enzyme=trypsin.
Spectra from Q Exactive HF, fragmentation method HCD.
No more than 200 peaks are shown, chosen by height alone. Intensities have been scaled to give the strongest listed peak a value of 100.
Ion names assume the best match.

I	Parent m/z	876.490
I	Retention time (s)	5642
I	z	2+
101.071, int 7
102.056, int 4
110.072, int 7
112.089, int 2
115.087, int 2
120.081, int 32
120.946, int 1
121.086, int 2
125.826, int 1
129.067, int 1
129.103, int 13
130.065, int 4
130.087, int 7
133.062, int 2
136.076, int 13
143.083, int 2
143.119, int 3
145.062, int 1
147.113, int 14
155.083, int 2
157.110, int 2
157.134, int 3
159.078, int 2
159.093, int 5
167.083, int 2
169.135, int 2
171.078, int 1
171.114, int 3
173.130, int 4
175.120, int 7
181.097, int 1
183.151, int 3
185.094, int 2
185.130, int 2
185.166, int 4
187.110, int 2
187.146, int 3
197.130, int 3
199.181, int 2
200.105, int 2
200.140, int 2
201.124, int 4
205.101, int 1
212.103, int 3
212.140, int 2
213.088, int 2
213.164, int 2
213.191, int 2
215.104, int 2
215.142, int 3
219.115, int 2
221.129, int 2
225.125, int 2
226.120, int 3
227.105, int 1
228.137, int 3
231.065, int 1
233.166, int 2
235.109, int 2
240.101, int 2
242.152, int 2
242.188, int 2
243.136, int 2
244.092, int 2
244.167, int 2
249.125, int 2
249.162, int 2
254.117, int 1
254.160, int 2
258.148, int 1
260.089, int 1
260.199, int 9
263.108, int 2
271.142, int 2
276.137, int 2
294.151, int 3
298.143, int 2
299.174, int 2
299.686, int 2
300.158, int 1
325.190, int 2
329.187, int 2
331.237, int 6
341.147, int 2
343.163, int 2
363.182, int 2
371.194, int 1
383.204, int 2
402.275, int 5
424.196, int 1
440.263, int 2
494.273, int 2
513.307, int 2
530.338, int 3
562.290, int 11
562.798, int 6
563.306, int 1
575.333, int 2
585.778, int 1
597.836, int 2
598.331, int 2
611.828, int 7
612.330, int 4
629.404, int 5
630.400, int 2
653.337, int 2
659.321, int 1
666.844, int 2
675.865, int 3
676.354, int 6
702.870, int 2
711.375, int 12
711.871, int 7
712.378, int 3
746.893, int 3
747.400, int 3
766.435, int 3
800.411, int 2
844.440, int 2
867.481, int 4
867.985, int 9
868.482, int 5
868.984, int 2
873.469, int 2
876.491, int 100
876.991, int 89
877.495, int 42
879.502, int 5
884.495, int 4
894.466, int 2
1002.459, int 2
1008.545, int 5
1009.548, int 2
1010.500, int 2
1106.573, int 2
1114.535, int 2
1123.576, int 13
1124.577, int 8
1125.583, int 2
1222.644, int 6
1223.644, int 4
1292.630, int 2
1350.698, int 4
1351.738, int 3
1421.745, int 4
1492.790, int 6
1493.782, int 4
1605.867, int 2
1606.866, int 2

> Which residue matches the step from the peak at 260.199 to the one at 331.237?
The separation is 71.038, consistent with alanine (A) at residue mass 71.037.

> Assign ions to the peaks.
101.071: imm(Q) | 102.056: imm(E) | 112.089: imm(R-NH3) | 115.087: int AA-CO | 129.103: y1-H2O | 130.087: y1-NH3 | 143.083: int AA | 147.113: y1 | 157.134: int AL-CO | 185.130: int AL | 187.110: int DV-CO | 200.105: int AQ | 200.140: int VQ-CO | 215.104: int DV | 215.142: int LE-CO | 225.125: int LE-H2O | 227.105: int PE | 228.137: int VQ | 242.152: int QL | 242.188: y2-H2O | 243.136: int LE | 254.160: b2 | 260.199: y2 | 271.142: int AAQ | 298.143: int PEA | 299.174: int VQA | 331.237: y3 | 343.163: int DVQ | 383.204: b3 | 402.275: y4 | 440.263: b8++ | 513.307: y5-NH3 | 530.338: y5 | 562.290: b10++ | 611.828: b11++ | 612.330: b11++ iso1 | 629.404: y6 | 653.337: b6 | 666.844: b12-H2O++ | 675.865: b12++ | 702.870: b13-NH3++ | 711.375: b13++ | 711.871: b13++ iso1 | 712.378: b13++ iso2 | 746.893: b14++ | 747.400: b14++ iso1 | 766.435: b7 | 867.481: prec-H2O++ | 867.985: prec-NH3++ | 868.482: prec-NH3++ iso1 | 868.984: prec-NH3++ iso2 | 873.469: y8 | 876.491: prec++ | 876.991: prec++ iso1 | 877.495: prec++ iso2 | 879.502: b8 | 1008.545: b9 | 1009.548: b9 iso1 | 1106.573: b10-NH3 | 1123.576: b10 | 1124.577: b10 iso1 | 1125.583: b10 iso2 | 1222.644: b11 | 1223.644: b11 iso1 | 1350.698: b12 | 1351.738: y13-H2O | 1421.745: b13 | 1492.790: b14 | 1493.782: b14 iso1 | 1605.867: b15 | 1606.866: b15 iso1

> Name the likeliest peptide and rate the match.
RPEAAQLLEDVQAALK (99%)

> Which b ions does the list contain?
b2, b3, b6, b7, b8, b9, b10, b11, b12, b13, b14 and b15.